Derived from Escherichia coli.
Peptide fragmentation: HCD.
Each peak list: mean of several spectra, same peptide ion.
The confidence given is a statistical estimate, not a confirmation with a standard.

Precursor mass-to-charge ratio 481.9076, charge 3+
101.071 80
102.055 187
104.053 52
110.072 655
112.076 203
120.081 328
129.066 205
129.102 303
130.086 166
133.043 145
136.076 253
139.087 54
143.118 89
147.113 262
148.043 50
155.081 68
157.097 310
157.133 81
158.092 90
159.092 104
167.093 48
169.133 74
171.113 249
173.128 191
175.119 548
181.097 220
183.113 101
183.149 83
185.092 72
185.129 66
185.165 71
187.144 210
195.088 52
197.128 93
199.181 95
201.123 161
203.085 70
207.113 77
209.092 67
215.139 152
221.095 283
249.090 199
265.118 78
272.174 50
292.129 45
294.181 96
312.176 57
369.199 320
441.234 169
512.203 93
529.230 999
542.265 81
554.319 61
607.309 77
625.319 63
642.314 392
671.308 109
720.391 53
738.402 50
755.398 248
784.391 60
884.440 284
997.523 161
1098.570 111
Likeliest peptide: M(+15.99)TPTIELIC(+57.02)GHR
Estimated confidence: firm, 99%
Could also be: n/a
Theoretical neutral mass: 1442.7010 Da | Explained intensity: 58% | Source protein: Oxygen-insensitive NADPH nitroreductase (nfsA, P17117) | Position in protein: 1-12
Explained peaks: y1 (175.119); y2 (312.176); y3 (369.199); y4 (529.230); y4^2+ (265.118); y5 (642.314); y6 (755.398); y7 (884.440); y8 (997.523); y9 (1098.570); b2 (249.090); y1-NH3 (158.092); y4-NH3 (512.203); b2-CH4SO (185.092); b5-H2O (542.265); b6-CH4SO (625.319); b6-H2O (671.308); b7-CH4SO (738.402); b7-H2O (784.391); a2 (221.095); GH-CO internal (167.093); TI-CO internal (187.144); GH internal (195.088); TI-H2O internal (197.128); TI internal (215.139); PTIE internal (441.234); PTIEL internal (554.319); Imm-E (102.055); Imm-M (104.053); Imm-H (110.072); Imm-C(cam) (133.043)